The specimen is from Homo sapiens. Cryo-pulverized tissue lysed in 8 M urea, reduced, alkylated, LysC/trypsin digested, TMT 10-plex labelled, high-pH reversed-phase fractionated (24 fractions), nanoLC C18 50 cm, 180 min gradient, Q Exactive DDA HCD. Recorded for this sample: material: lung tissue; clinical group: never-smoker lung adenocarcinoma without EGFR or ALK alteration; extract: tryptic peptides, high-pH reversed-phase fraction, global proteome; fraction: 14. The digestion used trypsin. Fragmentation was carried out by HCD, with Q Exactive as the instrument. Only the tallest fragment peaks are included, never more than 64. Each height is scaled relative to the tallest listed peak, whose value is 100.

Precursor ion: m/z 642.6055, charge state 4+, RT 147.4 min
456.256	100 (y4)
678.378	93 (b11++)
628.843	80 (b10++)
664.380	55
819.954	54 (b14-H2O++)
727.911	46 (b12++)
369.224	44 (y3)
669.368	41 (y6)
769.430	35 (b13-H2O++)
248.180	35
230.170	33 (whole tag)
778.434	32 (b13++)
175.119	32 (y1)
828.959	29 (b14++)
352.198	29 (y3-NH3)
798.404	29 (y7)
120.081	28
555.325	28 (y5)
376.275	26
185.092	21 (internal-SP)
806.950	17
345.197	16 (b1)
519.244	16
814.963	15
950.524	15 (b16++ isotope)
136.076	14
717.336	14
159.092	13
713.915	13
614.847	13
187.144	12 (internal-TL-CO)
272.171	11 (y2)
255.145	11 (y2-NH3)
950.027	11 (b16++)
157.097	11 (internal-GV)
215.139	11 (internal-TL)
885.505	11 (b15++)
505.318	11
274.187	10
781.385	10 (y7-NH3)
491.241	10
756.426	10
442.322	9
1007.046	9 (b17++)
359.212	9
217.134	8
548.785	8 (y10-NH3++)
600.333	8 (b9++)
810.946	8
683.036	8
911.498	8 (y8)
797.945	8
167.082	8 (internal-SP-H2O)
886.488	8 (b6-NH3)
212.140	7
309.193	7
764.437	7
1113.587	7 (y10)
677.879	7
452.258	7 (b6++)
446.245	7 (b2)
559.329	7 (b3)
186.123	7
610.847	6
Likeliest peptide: (tmt)-DTLTSRPAQGVVTTLENVSPPR
Estimated probability: 99%
Error: +0.4 ppm; Backbone bonds with an ion: 17 of 21; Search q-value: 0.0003; Neutral mass: 2566.393 Da; Order not fixed by the main ion series: T4-R6, P7-Q9